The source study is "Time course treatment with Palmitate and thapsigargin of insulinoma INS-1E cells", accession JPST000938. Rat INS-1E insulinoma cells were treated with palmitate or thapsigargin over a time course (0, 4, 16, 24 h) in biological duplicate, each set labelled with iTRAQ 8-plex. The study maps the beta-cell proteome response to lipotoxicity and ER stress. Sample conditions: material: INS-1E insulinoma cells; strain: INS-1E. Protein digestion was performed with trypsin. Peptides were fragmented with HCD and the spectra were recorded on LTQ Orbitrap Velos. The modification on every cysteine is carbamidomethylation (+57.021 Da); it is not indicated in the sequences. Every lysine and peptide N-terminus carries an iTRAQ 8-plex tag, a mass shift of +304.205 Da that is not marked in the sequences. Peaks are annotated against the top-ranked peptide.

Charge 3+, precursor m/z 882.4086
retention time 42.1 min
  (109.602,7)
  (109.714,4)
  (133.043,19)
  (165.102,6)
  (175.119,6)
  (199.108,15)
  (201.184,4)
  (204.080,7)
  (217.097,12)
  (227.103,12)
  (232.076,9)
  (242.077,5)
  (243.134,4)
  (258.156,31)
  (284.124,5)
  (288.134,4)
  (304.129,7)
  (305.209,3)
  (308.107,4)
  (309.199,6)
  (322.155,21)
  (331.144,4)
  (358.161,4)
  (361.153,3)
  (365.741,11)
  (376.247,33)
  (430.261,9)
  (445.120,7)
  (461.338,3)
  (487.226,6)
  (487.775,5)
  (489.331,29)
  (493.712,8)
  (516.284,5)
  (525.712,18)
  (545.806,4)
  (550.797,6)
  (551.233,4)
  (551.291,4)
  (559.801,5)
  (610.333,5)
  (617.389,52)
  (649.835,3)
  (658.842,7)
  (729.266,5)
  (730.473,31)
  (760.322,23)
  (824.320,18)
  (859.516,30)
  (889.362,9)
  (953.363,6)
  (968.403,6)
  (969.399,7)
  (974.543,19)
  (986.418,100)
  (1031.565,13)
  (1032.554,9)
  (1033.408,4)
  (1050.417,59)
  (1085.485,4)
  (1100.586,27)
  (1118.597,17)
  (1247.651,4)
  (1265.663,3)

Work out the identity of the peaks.
y1 175.119, y2 322.155, y7 824.320, y8 953.363, y9 1050.417, y9²⁺ 525.712, b1 376.247, b2 489.331, b3 617.389, b4 730.473, b5 859.516, b6 974.543, b7 1031.565, b8 1118.597, b9 1265.663, y2-CH4SO 258.156, y4-CH4SO 487.226, y7-CH4SO 760.322, y8-CH4SO 889.362, y9-CH4SO 986.418, y9-CH4SO²⁺ 493.712, y10-CH4SO 1085.485, b8-H2O 1100.586, b9-H2O 1247.651, a2 461.338, int(PE-CO) 199.108, int(CA-CO) 204.080, int(PE) 227.103, int(CA) 232.076, int(LE) 243.134, int(PEG) 284.124, int(FC) 308.107, int(CAV) 331.144, int(LED) 358.161, imm C(cam) 133.043, intact tag 305.209, b7+i 1032.554

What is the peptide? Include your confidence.
ALQLEDGSFCAVPEGSENDM[Oxidation]R
Certainty: 0.99
Not ruled out: n/a

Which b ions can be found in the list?
b1, b2, b3, b4, b5, b6, b7, b8 and b9.